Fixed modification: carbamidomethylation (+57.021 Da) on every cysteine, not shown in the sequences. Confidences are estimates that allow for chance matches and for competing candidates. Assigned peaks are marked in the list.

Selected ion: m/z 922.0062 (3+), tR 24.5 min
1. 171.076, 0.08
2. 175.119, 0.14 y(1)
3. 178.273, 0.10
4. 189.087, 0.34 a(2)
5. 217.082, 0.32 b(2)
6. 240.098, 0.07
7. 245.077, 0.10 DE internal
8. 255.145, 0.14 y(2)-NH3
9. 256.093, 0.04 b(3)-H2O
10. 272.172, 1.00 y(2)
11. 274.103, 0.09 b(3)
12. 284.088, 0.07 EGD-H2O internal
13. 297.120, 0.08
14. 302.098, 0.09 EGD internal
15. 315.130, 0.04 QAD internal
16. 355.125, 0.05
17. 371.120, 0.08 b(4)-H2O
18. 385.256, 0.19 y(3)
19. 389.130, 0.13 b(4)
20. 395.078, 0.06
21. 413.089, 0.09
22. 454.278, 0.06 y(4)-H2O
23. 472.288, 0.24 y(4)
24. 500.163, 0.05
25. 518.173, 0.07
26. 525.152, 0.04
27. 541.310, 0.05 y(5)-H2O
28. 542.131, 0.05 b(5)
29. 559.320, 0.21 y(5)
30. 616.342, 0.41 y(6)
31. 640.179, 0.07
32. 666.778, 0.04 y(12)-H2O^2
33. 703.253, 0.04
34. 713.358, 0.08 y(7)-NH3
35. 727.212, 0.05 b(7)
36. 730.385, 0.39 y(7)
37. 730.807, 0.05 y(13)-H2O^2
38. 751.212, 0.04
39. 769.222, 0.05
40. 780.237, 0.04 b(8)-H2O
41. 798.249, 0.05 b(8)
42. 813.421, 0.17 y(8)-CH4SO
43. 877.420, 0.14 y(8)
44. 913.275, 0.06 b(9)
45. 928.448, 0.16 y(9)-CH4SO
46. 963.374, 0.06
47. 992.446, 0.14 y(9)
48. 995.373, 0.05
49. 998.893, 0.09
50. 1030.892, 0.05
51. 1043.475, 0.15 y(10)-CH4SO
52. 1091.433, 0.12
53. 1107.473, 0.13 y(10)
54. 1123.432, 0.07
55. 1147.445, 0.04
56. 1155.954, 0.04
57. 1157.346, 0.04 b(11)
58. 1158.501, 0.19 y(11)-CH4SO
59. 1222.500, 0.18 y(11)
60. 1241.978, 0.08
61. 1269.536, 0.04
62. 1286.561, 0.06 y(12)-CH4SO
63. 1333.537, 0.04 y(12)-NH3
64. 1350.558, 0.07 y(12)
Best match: SEGDEGQADEDEQQDDDM(ox)NGSSLPR with an aluminium ion in place of three protons (+23.958 Da); the site is not settled
Confidence: probable
Also possible: none found

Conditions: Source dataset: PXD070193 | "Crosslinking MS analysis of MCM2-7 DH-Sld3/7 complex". Sample from Saccharomyces cerevisiae. Crosslinking mass spectrometry was used to check the 3D organisation of the phosphorylated MCM2-7 double hexamer bound to Sld3-Sld7, especially the flexible Sld3/7 regions, in support of cryo-EM models. A single BS3-crosslinked preparation was digested and fractionated by size exclusion chromatography, and each fraction was analysed by LC-MS/MS, with some fractions injected twice. Recorded for this sample: run type: fraction series; material: purified MCM2-7 double hexamer-Sld3/Sld7 protein complex; treatment: BS3 crosslinking; dose: 5 mM BS3; extract: tryptic peptides, size exclusion enriched crosslinked peptides; fraction: SEC fraction 9. Digestion: trypsin. Spectra were acquired on Orbitrap Fusion Lumos.